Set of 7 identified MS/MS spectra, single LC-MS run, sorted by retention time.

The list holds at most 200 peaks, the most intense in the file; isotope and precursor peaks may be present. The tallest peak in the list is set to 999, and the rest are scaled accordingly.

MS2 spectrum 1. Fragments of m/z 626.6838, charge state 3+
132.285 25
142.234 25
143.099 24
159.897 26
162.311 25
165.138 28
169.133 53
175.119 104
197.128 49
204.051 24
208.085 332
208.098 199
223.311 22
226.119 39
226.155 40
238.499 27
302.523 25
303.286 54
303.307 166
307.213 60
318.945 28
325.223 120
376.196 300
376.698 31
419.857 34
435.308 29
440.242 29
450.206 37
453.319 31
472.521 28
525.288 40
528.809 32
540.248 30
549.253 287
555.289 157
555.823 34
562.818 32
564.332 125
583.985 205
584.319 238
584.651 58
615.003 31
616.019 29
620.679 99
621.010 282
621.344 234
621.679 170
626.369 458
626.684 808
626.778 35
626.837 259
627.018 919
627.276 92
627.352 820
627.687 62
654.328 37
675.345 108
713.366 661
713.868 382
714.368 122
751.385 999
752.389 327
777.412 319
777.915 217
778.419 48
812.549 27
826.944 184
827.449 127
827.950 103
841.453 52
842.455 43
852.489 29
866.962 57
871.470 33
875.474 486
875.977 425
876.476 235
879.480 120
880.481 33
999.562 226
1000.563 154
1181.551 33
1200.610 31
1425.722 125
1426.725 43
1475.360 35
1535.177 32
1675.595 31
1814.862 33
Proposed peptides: {"KPVKPQSSFKPENHVR": "99%"}
Monoisotopic mass: 1877.0272 Da
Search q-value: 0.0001
Protein: Protein PRRC2C (Prrc2c, Q3TLH4)
Protein's organism: Mus musculus
Peak identities: 169.133: int. PV-CO, 175.119: y1, 197.128: int. PV, 226.119: int. PQ, 226.155: b2, 307.213: b3-H2O, 325.223: b3, 376.196: y6(2+), 376.698: y6(2+) iso1, 435.308: b4-H2O, 440.242: y7(2+), 453.319: b4, 525.288: y4, 555.823: b10-NH3(2+), 564.332: b10(2+), 583.985: y15(3+), 584.319: y15(3+) iso1, 584.651: y15(3+) iso2, 620.679: precursor-H2O(3+), 621.010: precursor-NH3(3+), 621.344: precursor-NH3(3+) iso1, 621.679: precursor-NH3(3+) iso2, 626.684: precursor(3+), 627.018: precursor(3+) iso1, 627.352: precursor(3+) iso2, 627.687: precursor(3+) iso3, 654.328: y5, 675.345: int. PQSSFK, 713.366: y12(2+), 713.868: y12(2+) iso1, 714.368: y12(2+) iso2, 751.385: y6, 752.389: y6 iso1, 777.412: y13(2+), 777.915: y13(2+) iso1, 778.419: y13(2+) iso2, 826.944: y14(2+), 827.449: y14(2+) iso1, 827.950: y14(2+) iso2, 852.489: b8, 866.962: y15-NH3(2+), 875.474: y15(2+), 875.977: y15(2+) iso1, 876.476: y15(2+) iso2, 879.480: y7, 880.481: y7 iso1, 999.562: b9, 1000.563: b9 iso1, 1200.610: y10, 1425.722: y12, 1426.725: y12 iso1

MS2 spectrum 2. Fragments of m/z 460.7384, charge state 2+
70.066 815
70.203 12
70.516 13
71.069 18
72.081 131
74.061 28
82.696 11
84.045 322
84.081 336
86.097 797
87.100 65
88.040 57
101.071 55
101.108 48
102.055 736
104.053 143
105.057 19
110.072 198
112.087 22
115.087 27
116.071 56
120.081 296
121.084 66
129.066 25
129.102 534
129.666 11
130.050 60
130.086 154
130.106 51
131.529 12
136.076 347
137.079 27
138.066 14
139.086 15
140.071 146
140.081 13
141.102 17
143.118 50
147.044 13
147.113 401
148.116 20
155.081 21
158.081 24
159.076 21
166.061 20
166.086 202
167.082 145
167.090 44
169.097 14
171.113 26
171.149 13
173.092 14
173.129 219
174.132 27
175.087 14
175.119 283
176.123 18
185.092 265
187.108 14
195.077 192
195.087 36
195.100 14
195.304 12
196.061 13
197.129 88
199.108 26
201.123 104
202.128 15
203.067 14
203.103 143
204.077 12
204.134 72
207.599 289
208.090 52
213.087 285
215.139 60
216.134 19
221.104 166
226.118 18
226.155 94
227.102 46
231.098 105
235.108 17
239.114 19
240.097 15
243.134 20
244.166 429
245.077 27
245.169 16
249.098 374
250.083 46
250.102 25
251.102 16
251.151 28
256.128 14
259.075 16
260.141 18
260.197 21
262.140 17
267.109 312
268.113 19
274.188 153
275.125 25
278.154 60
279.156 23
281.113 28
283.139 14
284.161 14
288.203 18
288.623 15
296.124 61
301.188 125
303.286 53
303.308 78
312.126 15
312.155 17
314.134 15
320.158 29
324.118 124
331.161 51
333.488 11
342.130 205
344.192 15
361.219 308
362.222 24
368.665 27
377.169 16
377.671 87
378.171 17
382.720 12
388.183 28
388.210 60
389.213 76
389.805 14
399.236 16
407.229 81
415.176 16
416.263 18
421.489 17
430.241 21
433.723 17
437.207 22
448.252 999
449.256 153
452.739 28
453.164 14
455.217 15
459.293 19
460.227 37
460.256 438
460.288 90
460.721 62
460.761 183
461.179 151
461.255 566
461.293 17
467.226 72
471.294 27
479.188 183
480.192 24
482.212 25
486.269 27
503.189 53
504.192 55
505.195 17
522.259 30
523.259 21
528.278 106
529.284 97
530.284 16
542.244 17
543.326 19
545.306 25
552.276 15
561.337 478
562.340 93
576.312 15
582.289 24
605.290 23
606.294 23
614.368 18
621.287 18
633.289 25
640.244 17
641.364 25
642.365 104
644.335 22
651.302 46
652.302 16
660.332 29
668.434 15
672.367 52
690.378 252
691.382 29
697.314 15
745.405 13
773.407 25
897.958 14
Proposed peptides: {"ETELSSVR": "99%"}
Monoisotopic mass: 919.4611 Da
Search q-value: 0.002
Protein: Centromere-associated protein E (Cenpe, Q6RT24)
Protein's organism: Mus musculus
Peak identities: 72.081: immonium V, 74.061: immonium T, 84.045: immonium E-H2O, 86.097: immonium L/I, 87.100: immonium L/I iso1, 102.055: a1, 112.087: immonium R-NH3, 175.119: y1, 176.123: y1 iso1, 203.103: a2, 213.087: b2-H2O, 231.098: b2, 274.188: y2, 342.130: b3-H2O, 344.192: y3-NH3, 361.219: y3, 362.222: y3 iso1, 430.241: y4-H2O, 448.252: y4, 449.256: y4 iso1, 455.217: b4-H2O, 542.244: b5-H2O, 543.326: y5-H2O, 561.337: y5, 562.340: y5 iso1, 672.367: y6-H2O, 690.378: y6, 691.382: y6 iso1

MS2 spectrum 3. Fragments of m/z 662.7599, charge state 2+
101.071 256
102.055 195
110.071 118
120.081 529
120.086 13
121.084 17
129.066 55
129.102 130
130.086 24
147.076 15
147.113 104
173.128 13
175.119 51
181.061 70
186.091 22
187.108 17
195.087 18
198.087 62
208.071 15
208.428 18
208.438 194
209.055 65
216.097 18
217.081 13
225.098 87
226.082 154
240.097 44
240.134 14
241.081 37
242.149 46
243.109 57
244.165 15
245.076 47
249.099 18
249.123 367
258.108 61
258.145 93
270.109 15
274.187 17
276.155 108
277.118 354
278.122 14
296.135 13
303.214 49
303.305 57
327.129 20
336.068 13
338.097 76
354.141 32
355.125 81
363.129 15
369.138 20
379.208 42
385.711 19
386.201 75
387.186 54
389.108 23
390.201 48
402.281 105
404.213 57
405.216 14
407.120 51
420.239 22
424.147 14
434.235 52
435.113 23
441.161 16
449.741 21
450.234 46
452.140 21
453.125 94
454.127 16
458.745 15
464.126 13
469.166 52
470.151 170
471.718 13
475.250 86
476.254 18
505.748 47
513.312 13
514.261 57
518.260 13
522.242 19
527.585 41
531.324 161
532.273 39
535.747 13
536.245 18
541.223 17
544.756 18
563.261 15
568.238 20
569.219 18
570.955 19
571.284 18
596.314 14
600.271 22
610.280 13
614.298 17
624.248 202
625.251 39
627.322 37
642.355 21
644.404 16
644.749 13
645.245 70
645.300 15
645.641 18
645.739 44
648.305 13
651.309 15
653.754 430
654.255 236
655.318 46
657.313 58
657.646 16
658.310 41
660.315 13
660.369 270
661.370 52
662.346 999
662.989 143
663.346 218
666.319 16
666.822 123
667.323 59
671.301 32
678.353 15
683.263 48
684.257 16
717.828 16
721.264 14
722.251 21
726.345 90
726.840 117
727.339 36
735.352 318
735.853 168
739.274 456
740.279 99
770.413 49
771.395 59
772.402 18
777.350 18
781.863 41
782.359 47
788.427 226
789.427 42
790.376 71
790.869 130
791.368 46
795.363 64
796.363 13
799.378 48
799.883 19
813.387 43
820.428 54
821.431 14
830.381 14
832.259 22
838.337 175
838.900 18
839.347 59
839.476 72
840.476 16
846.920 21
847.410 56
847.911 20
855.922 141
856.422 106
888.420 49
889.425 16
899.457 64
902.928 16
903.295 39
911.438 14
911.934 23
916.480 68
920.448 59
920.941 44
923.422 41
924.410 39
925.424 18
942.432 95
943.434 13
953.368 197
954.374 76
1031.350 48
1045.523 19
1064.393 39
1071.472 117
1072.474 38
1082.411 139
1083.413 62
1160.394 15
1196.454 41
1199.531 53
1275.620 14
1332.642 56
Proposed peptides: {"QNEDVDC[Methylthio]AQEK": "99%"}
Monoisotopic mass: 1323.5071 Da
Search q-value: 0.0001
Protein: CCR4-NOT transcription complex subunit 8 (Cnot8, Q9D8X5)
Protein's organism: Mus musculus
Peak identities: 101.071: a1, 102.055: immonium E, 129.102: y1-H2O, 130.086: y1-NH3, 147.113: y1, 225.098: b2-H2O, 226.082: b2-NH3, 243.109: b2, 258.145: y2-H2O, 276.155: y2, 336.068: int. DC[Methylthio]A, 354.141: b3-H2O, 355.125: b3-NH3, 386.201: y3-H2O, 387.186: y3-NH3, 404.213: y3, 405.216: y3 iso1, 464.126: int. DC[Methylthio]AQ, 469.166: b4-H2O, 470.151: b4-NH3, 475.250: y4, 476.254: y4 iso1, 568.238: b5-H2O, 569.219: b5-NH3, 624.248: y5, 625.251: y5 iso1, 653.754: precursor-H2O(2+), 654.255: precursor-H2O(2+) iso1, 683.263: b6-H2O, 721.264: y6-H2O, 722.251: y6-NH3, 739.274: y6, 740.279: y6 iso1, 832.259: b7-H2O, 838.337: y7, 839.347: y7 iso1, 903.295: b8-H2O, 953.368: y8, 954.374: y8 iso1, 1031.350: b9-H2O, 1064.393: y9-H2O, 1082.411: y9, 1083.413: y9 iso1, 1160.394: b10-H2O, 1196.454: y10
Probable second peptide in the scan: FELQHGTEEQQEEVRK (3+, m/z 662.99): 277.118: b2, 303.214: y2, 390.201: b3, 402.281: y3, 518.260: b4, 531.324: y4, 655.318: b5, 660.369: y5, 788.427: y6, 813.387: b7, 916.480: y7, 942.432: b8, 1045.523: y8, 1071.472: b9, 1199.531: b10, 1275.620: y10, 1332.642: y11

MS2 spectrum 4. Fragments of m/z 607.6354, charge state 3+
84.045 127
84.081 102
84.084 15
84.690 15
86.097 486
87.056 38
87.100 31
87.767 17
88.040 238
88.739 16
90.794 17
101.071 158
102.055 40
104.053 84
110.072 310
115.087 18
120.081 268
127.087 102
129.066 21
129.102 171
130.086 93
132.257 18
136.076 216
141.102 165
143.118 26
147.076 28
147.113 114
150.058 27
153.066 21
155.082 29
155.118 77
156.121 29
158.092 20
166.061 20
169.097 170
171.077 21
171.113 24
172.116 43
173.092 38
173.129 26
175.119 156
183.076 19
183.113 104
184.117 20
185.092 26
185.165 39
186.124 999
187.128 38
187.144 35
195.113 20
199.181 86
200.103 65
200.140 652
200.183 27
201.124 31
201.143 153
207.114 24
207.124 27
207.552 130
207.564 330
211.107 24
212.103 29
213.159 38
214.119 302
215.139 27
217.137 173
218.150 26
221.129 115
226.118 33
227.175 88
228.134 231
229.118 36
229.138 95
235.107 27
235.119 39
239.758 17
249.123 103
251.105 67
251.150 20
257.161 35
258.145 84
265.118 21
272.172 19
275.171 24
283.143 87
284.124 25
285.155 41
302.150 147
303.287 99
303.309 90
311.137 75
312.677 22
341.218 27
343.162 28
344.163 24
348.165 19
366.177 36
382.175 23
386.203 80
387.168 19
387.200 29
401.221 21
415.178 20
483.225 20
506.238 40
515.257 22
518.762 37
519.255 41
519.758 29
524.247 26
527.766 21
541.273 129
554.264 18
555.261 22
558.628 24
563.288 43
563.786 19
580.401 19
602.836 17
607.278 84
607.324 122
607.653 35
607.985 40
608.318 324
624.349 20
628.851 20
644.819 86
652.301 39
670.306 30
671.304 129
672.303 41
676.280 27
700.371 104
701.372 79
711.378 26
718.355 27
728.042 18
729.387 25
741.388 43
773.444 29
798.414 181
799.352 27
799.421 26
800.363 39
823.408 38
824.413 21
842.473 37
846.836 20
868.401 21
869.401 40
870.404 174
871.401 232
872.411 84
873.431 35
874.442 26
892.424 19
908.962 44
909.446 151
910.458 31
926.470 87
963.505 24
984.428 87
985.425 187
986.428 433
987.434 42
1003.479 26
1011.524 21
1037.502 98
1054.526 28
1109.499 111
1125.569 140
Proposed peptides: {"NVATFYAQQGSLHEQK": "99%"}
Monoisotopic mass: 1819.8853 Da
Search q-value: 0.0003
Protein: NEDD4-binding protein 2-like 2 (N4bp2, F8VQG7)
Protein's organism: Mus musculus
Peak identities: 84.045: immonium E-H2O, 84.081: immonium K-NH3, 86.097: immonium L/I, 87.056: a1, 87.100: immonium L/I iso1, 101.071: immonium Q, 102.055: immonium E, 110.072: immonium H, 120.081: immonium F, 129.102: y1-H2O, 130.086: y1-NH3, 136.076: immonium Y, 147.113: y1, 186.124: a2, 187.128: a2 iso1, 214.119: b2, 257.161: a3, 258.145: y2-NH3, 275.171: y2, 285.155: b3, 382.175: int. FYA, 386.203: b4, 483.225: int. ATFY, 515.257: b5-H2O, 518.762: y9-H2O(2+), 519.255: y9-NH3(2+), 519.758: y9-NH3(2+) iso1, 524.247: y4-NH3, 527.766: y9(2+), 541.273: y4, 563.288: y10(2+), 563.786: y10(2+) iso1, 644.819: y11(2+), 718.355: y12(2+), 741.388: y6, 798.414: y7, 799.421: y7 iso1, 909.446: y8-NH3, 926.470: y8, 1037.502: y9-NH3, 1054.526: y9, 1125.569: y10

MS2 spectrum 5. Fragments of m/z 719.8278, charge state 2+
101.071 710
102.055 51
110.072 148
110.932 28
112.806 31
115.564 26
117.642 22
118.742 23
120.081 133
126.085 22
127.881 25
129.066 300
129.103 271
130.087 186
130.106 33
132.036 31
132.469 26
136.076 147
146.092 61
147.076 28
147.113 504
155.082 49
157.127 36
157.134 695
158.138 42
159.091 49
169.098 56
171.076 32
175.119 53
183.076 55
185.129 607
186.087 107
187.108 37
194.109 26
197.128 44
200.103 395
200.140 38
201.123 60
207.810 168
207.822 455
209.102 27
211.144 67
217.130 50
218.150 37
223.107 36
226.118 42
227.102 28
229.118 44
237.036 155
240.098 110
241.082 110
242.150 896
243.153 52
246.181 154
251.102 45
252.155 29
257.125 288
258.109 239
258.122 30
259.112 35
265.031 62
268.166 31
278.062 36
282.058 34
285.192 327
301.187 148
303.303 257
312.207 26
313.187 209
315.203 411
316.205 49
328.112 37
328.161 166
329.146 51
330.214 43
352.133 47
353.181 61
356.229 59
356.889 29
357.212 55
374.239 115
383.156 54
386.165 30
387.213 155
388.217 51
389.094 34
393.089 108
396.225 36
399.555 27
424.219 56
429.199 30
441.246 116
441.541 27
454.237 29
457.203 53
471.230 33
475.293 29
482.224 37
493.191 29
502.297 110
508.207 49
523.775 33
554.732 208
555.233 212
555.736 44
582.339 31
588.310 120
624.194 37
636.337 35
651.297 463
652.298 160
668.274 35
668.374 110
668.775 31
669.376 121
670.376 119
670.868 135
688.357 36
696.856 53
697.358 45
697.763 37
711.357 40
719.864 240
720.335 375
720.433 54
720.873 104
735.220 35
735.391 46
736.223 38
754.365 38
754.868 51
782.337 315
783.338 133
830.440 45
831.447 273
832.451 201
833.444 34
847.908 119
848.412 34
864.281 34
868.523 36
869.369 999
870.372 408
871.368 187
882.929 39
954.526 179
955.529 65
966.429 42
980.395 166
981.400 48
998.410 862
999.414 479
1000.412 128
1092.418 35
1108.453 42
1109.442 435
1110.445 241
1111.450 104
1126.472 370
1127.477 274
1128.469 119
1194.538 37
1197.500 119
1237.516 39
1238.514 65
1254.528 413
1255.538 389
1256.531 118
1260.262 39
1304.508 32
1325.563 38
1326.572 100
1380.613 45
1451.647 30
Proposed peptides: {"LAGAQESMC[Methylthio]QQVK": "99%"}
Monoisotopic mass: 1437.6414 Da
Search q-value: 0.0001
Protein: Huntingtin-interacting protein 1 (Hip1, Q8VD75)
Protein's organism: Mus musculus
Peak identities: 101.071: immonium Q, 102.055: immonium E, 129.066: int. AG, 129.103: y1-H2O, 130.087: y1-NH3, 130.106: y1-H2O iso1, 147.113: y1, 157.134: a2, 158.138: a2 iso1, 185.129: b2, 200.103: int. AQ, 240.098: int. QE-H2O, 242.150: b3, 243.153: b3 iso1, 246.181: y2, 257.125: int. QQ, 258.109: int. QE, 259.112: int. QE iso1, 278.062: int. C[Methylthio]Q, 285.192: a4, 313.187: b4, 328.161: int. AGAQ, 329.146: int. AQE, 356.229: y3-H2O, 357.212: y3-NH3, 374.239: y3, 383.156: y6-NH3(2+), 386.165: int. GAQE, 424.219: b5-NH3, 441.246: b5, 502.297: y4, 554.732: y9-H2O(2+), 555.233: y9-H2O(2+) iso1, 555.736: y9-H2O(2+) iso2, 651.297: y5, 652.298: y5 iso1, 782.337: y6, 783.338: y6 iso1, 869.369: y7, 870.372: y7 iso1, 871.368: y7 iso2, 980.395: y8-H2O, 981.400: y8-H2O iso1, 998.410: y8, 999.414: y8 iso1, 1000.412: y8 iso2, 1108.453: y9-H2O, 1109.442: y9-NH3, 1110.445: y9-NH3 iso1, 1111.450: y9-NH3 iso2, 1126.472: y9, 1127.477: y9 iso1, 1197.500: y10, 1254.528: y11, 1255.538: y11 iso1, 1256.531: y11 iso2, 1325.563: y12

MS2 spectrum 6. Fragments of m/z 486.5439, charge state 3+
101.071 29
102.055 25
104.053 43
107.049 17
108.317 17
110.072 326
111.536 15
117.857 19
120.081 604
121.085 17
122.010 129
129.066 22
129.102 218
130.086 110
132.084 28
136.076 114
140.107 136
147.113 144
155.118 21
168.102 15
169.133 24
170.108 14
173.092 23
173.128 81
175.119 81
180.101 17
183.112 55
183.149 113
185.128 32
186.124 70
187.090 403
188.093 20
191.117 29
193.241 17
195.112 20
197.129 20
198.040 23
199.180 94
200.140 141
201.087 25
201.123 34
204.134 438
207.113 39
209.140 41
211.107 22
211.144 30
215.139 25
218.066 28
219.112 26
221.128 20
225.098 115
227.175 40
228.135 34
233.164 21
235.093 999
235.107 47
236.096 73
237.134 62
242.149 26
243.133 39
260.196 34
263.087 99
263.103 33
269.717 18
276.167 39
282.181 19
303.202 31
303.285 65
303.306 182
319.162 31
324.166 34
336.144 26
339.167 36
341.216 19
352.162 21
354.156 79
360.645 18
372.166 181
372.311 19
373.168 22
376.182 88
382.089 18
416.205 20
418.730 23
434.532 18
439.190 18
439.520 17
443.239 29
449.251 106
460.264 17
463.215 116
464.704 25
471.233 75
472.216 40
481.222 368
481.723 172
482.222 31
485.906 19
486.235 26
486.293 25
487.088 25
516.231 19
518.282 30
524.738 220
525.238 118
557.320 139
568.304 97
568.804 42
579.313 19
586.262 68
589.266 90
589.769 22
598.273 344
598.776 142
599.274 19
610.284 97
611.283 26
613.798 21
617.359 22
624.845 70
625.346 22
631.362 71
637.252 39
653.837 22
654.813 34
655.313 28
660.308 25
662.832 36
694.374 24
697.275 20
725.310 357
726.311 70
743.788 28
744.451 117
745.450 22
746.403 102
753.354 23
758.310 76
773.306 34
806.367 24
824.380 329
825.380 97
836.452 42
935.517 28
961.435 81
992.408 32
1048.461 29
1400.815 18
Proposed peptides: {"C[Methylthio]LFSHVDFSGDGK": "99%"}
Monoisotopic mass: 1456.6115 Da
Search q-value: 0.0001
Protein: CCR4-NOT transcription complex subunit 1 (Cnot1, Q6ZQ08)
Protein's organism: Mus musculus
Peak identities: 110.072: immonium H, 120.081: immonium F, 121.085: immonium F iso1, 122.010: a1, 129.102: y1-H2O, 130.086: y1-NH3, 147.113: y1, 186.124: y2-H2O, 204.134: y2, 207.113: int. FS-CO, 209.140: int. HV-CO, 225.098: int. SH, 235.093: a2, 235.107: int. FS, 236.096: a2 iso1, 237.134: int. HV, 263.087: b2, 263.103: int. DF, 319.162: y3, 324.166: int. SHV, 352.162: int. HVD, 354.156: y7-H2O(2+), 372.166: int. FSH, 373.168: int. FSH iso1, 376.182: y4, 463.215: y5, 471.233: int. FSHV, 472.216: y9-H2O(2+), 481.222: y9(2+), 481.723: y9(2+) iso1, 482.222: y9(2+) iso2, 524.738: y10(2+), 525.238: y10(2+) iso1, 589.266: y11-H2O(2+), 589.769: y11-H2O(2+) iso1, 598.273: y11(2+), 598.776: y11(2+) iso1, 599.274: y11(2+) iso2, 610.284: y6, 611.283: y6 iso1, 654.813: y12(2+), 655.313: y12(2+) iso1, 725.310: y7, 726.311: y7 iso1, 806.367: y8-H2O, 824.380: y8, 825.380: y8 iso1, 961.435: y9, 1048.461: y10

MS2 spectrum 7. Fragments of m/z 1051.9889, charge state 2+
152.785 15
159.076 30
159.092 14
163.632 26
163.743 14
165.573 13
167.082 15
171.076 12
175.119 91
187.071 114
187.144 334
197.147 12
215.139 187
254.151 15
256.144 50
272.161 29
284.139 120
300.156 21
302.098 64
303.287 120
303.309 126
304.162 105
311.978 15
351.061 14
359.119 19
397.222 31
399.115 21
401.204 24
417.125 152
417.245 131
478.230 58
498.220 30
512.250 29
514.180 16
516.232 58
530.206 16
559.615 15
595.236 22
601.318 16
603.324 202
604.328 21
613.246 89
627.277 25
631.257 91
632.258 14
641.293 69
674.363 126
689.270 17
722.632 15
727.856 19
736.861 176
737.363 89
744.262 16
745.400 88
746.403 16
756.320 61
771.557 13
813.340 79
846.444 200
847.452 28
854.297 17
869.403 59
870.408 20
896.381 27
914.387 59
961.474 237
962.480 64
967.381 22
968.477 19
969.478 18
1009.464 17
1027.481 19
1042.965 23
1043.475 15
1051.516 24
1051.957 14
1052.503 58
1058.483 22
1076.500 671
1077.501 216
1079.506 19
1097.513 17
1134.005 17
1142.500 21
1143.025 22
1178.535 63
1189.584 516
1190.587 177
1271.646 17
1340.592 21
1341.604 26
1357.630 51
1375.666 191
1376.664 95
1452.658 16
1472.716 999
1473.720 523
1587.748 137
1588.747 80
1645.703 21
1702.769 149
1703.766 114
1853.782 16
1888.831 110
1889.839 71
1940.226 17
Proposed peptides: {"TLGEDDPWLDDTAAWIER": "99%"}
Monoisotopic mass: 2101.9593 Da
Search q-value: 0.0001
Protein: U4/U6.U5 tri-snRNP-associated protein 1 (Sart1, Q9Z315)
Protein's organism: Mus musculus
Peak identities: 159.076: int. GE-CO, 159.092: immonium W, 175.119: y1, 187.071: int. GE, 187.144: a2, 215.139: b2, 254.151: b3-H2O, 256.144: int. PW-CO, 272.161: b3, 284.139: int. PW, 300.156: int. LGE, 302.098: int. GED, 304.162: y2, 397.222: int. PWL, 401.204: b4, 417.125: int. GEDD, 417.245: y3, 498.220: b5-H2O, 512.250: int. DPWL, 516.232: b5, 603.324: y4, 604.328: y4 iso1, 613.246: b6-H2O, 627.277: int. PWLDD, 631.257: b6, 632.258: b6 iso1, 674.363: y5, 727.856: y12-H2O(2+), 736.861: y12(2+), 737.363: y12(2+) iso1, 745.400: y6, 746.403: y6 iso1, 846.444: y7, 847.452: y7 iso1, 896.381: b8-H2O, 914.387: b8, 961.474: y8, 962.480: y8 iso1, 1009.464: b9-H2O, 1027.481: b9, 1058.483: y9-H2O, 1076.500: y9, 1077.501: y9 iso1, 1142.500: b10, 1189.584: y10, 1190.587: y10 iso1, 1375.666: y11, 1376.664: y11 iso1, 1472.716: y12, 1473.720: y12 iso1, 1587.748: y13, 1588.747: y13 iso1, 1702.769: y14, 1703.766: y14 iso1, 1888.831: y16, 1889.839: y16 iso1

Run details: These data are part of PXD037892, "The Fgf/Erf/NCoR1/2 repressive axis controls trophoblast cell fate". In terms of species, the sample is from Mus musculus. Digested with trypsin. Fragmented by HCD.